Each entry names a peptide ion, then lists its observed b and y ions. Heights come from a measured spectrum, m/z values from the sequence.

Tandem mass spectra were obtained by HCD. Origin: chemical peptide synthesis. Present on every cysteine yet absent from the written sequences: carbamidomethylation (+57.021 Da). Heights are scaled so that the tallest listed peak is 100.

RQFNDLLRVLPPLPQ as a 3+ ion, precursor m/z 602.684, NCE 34
	<147.076, 19> <y1>
	<244.129, 100> <y2>
	<522.291, 4> <b8(2+)>
	<551.319, 3> <y5>
	<571.825, 8> <b9(2+)>
	<628.367, 21> <b10(2+)>
	<661.305, 7> <b5>
	<676.893, 2> <b11(2+)>
	<725.420, 15> <b12(2+)>
	<781.962, 58> <b13(2+)>

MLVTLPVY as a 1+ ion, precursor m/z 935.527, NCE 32
	<245.132, 100> <b2>
	<281.150, 13> <y2>
	<344.200, 35> <b3>
	<378.202, 100> <y3>
	<445.248, 47> <b4>
	<491.286, 14> <y4>
	<558.332, 11> <b5>

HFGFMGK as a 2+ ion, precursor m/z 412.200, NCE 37
	<147.113, 58> <y1>
	<204.134, 89> <y2>
	<285.135, 100> <b2>
	<335.175, 45> <y3>
	<342.156, 41> <b3>
	<482.243, 8> <y4>
	<489.224, 49> <b4>
	<539.265, 18> <y5>
	<620.265, 1> <b5>
	<686.333, 11> <y6>

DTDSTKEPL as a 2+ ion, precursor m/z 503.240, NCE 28
	<132.102, 5> <y1>
	<217.082, 57> <b2>
	<229.155, 100> <y2>
	<332.109, 12> <b3>
	<358.197, 6> <y3>
	<389.167, 2> <b7(2+)>
	<419.141, 7> <b4>
	<437.693, 7> <b8(2+)>
	<486.292, 11> <y4>
	<520.189, 3> <b5>
	<587.340, 16> <y5>
	<648.284, 4> <b6>
	<674.372, 23> <y6>
	<777.326, 46> <b7>
	<789.399, 43> <y7>
	<874.379, 3> <b8>

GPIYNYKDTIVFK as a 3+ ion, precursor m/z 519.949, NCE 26
	<147.113, 6> <y1>
	<155.081, 39> <b2>
	<268.166, 8> <b3>
	<294.181, 9> <y2>
	<393.250, 4> <y3>
	<425.755, 2> <y7(2+)>
	<506.334, 2> <y4>
	<507.287, 4> <y8(2+)>
	<564.308, 15> <y9(2+)>
	<607.381, 3> <y5>
	<645.840, 91> <y10(2+)>
	<702.382, 100> <y11(2+)>
	<722.408, 7> <y6>
	<750.909, 3> <y12(2+)>
	<850.503, 3> <y7>
	<1013.567, 2> <y8>
	<1127.609, 2> <y9>

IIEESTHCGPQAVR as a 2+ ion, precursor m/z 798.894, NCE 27
	<175.119, 22> <y1>
	<227.175, 25> <b2>
	<274.187, 7> <y2>
	<345.224, 8> <y3>
	<356.218, 15> <b3>
	<462.727, 8> <y8(2+)>
	<485.261, 12> <b4>
	<513.251, 9> <y9(2+)>
	<556.767, 24> <y10(2+)>
	<570.336, 14> <y5>
	<572.293, 4> <b5>
	<621.288, 37> <y11(2+)>
	<627.357, 49> <y6>
	<662.304, 3> <b12(2+)>
	<673.340, 3> <b6>
	<685.810, 100> <y12(2+)>
	<742.352, 43> <y13(2+)>
	<787.388, 70> <y7>
	<810.399, 21> <b7>
	<924.447, 48> <y8>
	<970.430, 26> <b8>
	<1025.495, 28> <y9>
	<1027.451, 8> <b9>
	<1112.527, 35> <y10>
	<1241.569, 19> <y11>
	<1252.563, 5> <b11>
	<1323.600, 6> <b12>
	<1370.612, 37> <y12>
	<1422.668, 16> <b13>

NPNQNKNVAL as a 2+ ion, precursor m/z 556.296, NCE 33
	<132.102, 86> <y1>
	<203.139, 100> <y2>
	<212.103, 67> <b2>
	<326.146, 16> <b3>
	<348.675, 22> <b6(2+)>
	<405.696, 26> <b7(2+)>
	<454.204, 31> <b4>
	<455.230, 18> <b8(2+)>
	<490.749, 20> <b9(2+)>
	<499.275, 38> <y9(2+)>
	<568.247, 14> <b5>
	<658.388, 22> <y6>
	<696.342, 54> <b6>
	<786.447, 19> <y7>
	<810.385, 56> <b7>
	<900.490, 25> <y8>
	<909.454, 22> <b8>
	<980.491, 13> <b9>

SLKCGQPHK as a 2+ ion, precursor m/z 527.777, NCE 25
	<147.113, 13> <y1>
	<201.123, 14> <b2>
	<284.172, 5> <y2>
	<329.218, 6> <b3>
	<381.224, 33> <y3>
	<427.719, 100> <y7(2+)>
	<454.724, 19> <b8(2+)>
	<484.261, 13> <y8(2+)>
	<489.249, 16> <b4>
	<546.270, 3> <b5>
	<566.305, 16> <y5>
	<674.329, 27> <b6>
	<726.335, 77> <y6>
	<771.382, 3> <b7>
	<854.430, 38> <y7>
	<908.441, 22> <b8>

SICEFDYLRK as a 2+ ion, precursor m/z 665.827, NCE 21
	<147.113, 5> <y1>
	<201.123, 13> <b2>
	<303.214, 5> <y2>
	<361.154, 12> <b3>
	<416.298, 2> <y3>
	<490.197, 7> <b4>
	<565.769, 100> <y8(2+)>
	<579.361, 22> <y4>
	<592.774, 3> <b9(2+)>
	<622.311, 5> <y9(2+)>
	<637.265, 3> <b5>
	<694.388, 13> <y5>
	<752.292, 9> <b6>
	<841.457, 16> <y6>
	<970.499, 17> <y7>
	<1130.530, 28> <y8>
	<1184.541, 4> <b9>

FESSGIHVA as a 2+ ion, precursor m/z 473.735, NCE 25
	<189.123, 2> <y2>
	<277.118, 55> <b2>
	<326.182, 12> <y3>
	<364.150, 5> <b3>
	<379.677, 5> <b7(2+)>
	<429.211, 3> <b8(2+)>
	<439.266, 1> <y4>
	<496.288, 7> <y5>
	<583.320, 11> <y6>
	<670.352, 100> <y7>
	<758.347, 3> <b7>
	<799.394, 16> <y8>

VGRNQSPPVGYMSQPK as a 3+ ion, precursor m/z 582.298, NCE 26
	<147.113, 1> <y1>
	<244.166, 10> <y2>
	<321.670, 10> <b6(2+)>
	<370.196, 34> <b7(2+)>
	<372.224, 1> <y3>
	<377.184, 1> <y6(2+)>
	<418.722, 32> <b8(2+)>
	<459.256, 14> <y4>
	<468.257, 25> <b9(2+)>
	<496.767, 10> <b10(2+)>
	<503.755, 7> <y9(2+)>
	<552.281, 100> <y10(2+)>
	<555.300, 7> <b5>
	<578.299, 8> <b11(2+)>
	<590.297, 16> <y5>
	<595.797, 1> <y11(2+)>
	<642.332, 70> <b6>
	<643.819, 2> <b12(2+)>
	<739.385, 1> <b7>
	<753.360, 13> <y6>
	<810.381, 75> <y7>
	<823.409, 4> <y15(2+)>
	<836.437, 2> <b8>
	<909.450, 22> <y8>
	<935.506, 3> <b9>
	<992.527, 6> <b10>
	<1006.503, 53> <y9>
	<1103.555, 14> <y10>

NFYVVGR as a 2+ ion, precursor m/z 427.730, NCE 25
	<175.119, 2> <y1>
	<232.140, 8> <y2>
	<262.119, 17> <b2>
	<297.174, 1> <y5(2+)>
	<331.209, 24> <y3>
	<370.708, 2> <y6(2+)>
	<425.182, 12> <b3>
	<430.277, 45> <y4>
	<593.341, 100> <y5>
	<740.409, 4> <y6>

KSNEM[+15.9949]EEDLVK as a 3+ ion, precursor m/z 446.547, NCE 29
	<147.113, 100> <y1>
	<216.134, 11> <b2>
	<230.114, 3> <b4(2+)>
	<246.181, 47> <y2>
	<303.631, 15> <b5(2+)>
	<330.177, 22> <b3>
	<359.265, 29> <y3>
	<368.153, 2> <b6(2+)>
	<440.210, 2> <y7(2+)>
	<459.220, 75> <b4>
	<474.292, 72> <y4>
	<603.335, 66> <y5>
	<606.255, 22> <b5>
	<732.377, 70> <y6>
	<735.298, 20> <b6>
	<864.340, 3> <b7>
	<979.367, 16> <b8>
	<1092.451, 6> <b9>

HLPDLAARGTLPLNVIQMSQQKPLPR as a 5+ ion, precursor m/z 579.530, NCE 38
	<175.119, 7> <y1>
	<251.150, 100> <b2>
	<272.172, 16> <y2>
	<385.256, 2> <y3>
	<463.230, 2> <b4>
	<477.280, 9> <y8(2+)>
	<482.309, 57> <y4>
	<516.783, 13> <b10(2+)>
	<542.800, 11> <y9(2+)>
	<551.315, 4> <y14(3+)>
	<573.325, 51> <b11(2+)>
	<576.314, 1> <b5>
	<606.830, 11> <y10(2+)>
	<610.404, 15> <y5>
	<621.851, 4> <b12(2+)>
	<663.372, 10> <y11(2+)>
	<678.393, 9> <b13(2+)>
	<712.906, 2> <y12(2+)>
	<718.388, 1> <b7>
	<735.415, 10> <b14(2+)>
	<738.462, 12> <y6>
	<769.927, 2> <y13(2+)>
	<784.949, 1> <b15(2+)>
	<849.479, 2> <y23(3+)>
	<866.521, 6> <y7>
	<905.520, 2> <b17(2+)>
	<953.553, 20> <y8>
	<1010.572, 1> <y18(2+)>
	<1084.593, 14> <y9>
	<1145.643, 2> <b11>
	<1212.652, 5> <y10>
	<1325.736, 1> <y11>